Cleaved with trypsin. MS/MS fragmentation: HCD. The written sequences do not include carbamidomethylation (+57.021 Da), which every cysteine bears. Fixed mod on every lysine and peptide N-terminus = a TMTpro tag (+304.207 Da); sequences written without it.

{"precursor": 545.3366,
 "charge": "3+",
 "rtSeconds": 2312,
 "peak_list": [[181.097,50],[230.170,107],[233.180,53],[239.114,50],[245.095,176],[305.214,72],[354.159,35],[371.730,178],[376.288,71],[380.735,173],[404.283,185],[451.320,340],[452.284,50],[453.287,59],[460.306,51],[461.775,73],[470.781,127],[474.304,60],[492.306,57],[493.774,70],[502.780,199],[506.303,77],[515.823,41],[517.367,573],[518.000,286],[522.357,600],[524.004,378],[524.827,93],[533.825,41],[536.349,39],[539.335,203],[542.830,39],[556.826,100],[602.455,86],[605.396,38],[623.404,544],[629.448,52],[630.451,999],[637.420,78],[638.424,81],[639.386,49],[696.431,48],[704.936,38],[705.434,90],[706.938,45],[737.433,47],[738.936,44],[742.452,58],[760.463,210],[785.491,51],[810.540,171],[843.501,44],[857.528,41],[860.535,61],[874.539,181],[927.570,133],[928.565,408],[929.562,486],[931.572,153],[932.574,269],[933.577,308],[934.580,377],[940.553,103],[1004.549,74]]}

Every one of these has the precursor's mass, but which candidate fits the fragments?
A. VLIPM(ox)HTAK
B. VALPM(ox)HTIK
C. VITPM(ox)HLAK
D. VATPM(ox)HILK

Option A.

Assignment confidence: very strong
Assignments: 451.320: y1 +K, 522.357: y2 +A, 623.404: y3 +T, 760.463: y4 +H, 380.735: y4 2+, 1004.549: y6 +PM(ox), 502.780: y6 2+, 404.283: b1 +V, 517.367: b2 +L, 630.451: b3 +I, 874.539: b5 +PM(ox), 506.303: b6 2+ +H, 556.826: b7 2+ +T, 605.396: y3-H2O, 742.452: y4-H2O, 371.730: y4-H2O 2+, 843.501: y5-CH4SO, 940.553: y6-CH4SO, 470.781: y6-CH4SO 2+, 493.774: y6-H2O 2+, 810.540: b5-CH4SO, 376.288: a1, 602.455: a3, 524.004: parent-CH4SO 3+, 539.335: parent-H2O 3+, 239.114: internal-HT, 245.095: internal-PM(ox), 305.214: tag ion